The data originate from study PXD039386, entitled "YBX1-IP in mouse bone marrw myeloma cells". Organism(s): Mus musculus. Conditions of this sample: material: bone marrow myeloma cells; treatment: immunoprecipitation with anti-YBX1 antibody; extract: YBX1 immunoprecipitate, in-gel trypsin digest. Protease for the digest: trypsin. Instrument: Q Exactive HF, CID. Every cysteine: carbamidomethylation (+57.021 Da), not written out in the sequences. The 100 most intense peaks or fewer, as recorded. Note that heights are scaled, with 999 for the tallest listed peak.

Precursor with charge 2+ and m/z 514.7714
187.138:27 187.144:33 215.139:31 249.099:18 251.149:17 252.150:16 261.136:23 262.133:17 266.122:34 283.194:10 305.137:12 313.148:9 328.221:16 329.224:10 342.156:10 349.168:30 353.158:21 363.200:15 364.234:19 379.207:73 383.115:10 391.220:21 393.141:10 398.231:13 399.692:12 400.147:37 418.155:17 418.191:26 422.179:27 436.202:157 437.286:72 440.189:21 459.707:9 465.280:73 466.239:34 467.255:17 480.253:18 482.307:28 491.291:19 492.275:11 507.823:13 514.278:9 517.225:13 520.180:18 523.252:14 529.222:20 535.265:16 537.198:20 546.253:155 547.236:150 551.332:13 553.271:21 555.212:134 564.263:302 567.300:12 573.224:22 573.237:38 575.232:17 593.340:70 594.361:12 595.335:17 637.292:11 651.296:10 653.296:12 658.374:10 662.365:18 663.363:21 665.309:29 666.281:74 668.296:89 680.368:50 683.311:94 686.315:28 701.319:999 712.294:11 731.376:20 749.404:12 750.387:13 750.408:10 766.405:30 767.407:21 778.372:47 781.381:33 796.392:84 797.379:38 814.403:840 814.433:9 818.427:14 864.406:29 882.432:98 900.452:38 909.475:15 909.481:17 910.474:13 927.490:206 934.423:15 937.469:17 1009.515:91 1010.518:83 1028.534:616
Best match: TLLHQSSDK
Estimated probability: 99%
Modified residues: none
Chemical formula: C43H73N13O16
Monoisotopic mass: 1027.5298 Da
Share of listed intensity explained: 74%
Source protein: Myosin-9 (Myh9, Q8VDD5)
Residues: 598-606
Taxon: Mus musculus
Residues whose order the peaks leave open: S7-D8
Assigned peaks: y3 = 349.168 | y4 = 436.202 | y5 = 564.263 | y6 = 701.319 | y7 = 814.403 | y8 = 927.490 | b2 = 215.139 | b3 = 328.221 | b4 = 465.280 | b5 = 593.340 | b6 = 680.368 | b8 = 882.432 | y4-H2O = 418.191 | y5-H2O = 546.253 | y5-NH3 = 547.236 | y6-H2O = 683.311 | y6-H2O^2 = 342.156 | y7-H2O = 796.392 | y7-NH3 = 797.379 | y8-H2O = 909.481 | b6-H2O = 662.365 | b7-H2O = 749.404 | b7-NH3 = 750.387 | b8-H2O = 864.406 | a2 = 187.144 | a4 = 437.286 | precursor = 1028.534 | int(LH) = 251.149 | int(HQ) = 266.122 | int(HQS) = 353.158 | int(LLH) = 364.234 | int(LHQ) = 379.207 | int(QSSD) = 418.155 | int(HQSS) = 440.189 | int(LHQS) = 466.239 | b7-H2O M+1 = 750.408